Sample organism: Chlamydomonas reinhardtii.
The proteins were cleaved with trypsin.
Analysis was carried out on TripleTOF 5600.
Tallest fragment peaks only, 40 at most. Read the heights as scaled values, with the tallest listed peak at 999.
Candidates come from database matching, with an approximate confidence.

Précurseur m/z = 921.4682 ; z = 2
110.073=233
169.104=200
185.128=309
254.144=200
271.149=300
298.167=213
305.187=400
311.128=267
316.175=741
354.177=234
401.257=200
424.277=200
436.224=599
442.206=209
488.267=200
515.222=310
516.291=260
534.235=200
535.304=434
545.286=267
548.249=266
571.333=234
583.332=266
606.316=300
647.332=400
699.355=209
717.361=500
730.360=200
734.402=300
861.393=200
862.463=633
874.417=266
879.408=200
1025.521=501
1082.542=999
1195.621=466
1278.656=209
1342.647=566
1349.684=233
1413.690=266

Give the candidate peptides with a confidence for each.
LAMLAM[Oxidation]LGYGAQAVMTGK, high, 90%

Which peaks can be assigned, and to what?
185.128 = b2; 305.187 = y3; 316.175 = b3; 436.224 = y4; 535.304 = y5; 583.332 = b6-CH4SO; 606.316 = y6; 647.332 = b6; 717.361 = y7-NH3; 734.402 = y7; 862.463 = y9; 1025.521 = y10; 1082.542 = y11; 1195.621 = y12; 1278.656 = y13-CH4SO; 1342.647 = y13; 1413.690 = y14

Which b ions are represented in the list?
b2, b3 and b6.

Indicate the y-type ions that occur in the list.
y3, y4, y5, y6, y7, y9, y10, y11, y12, y13 and y14.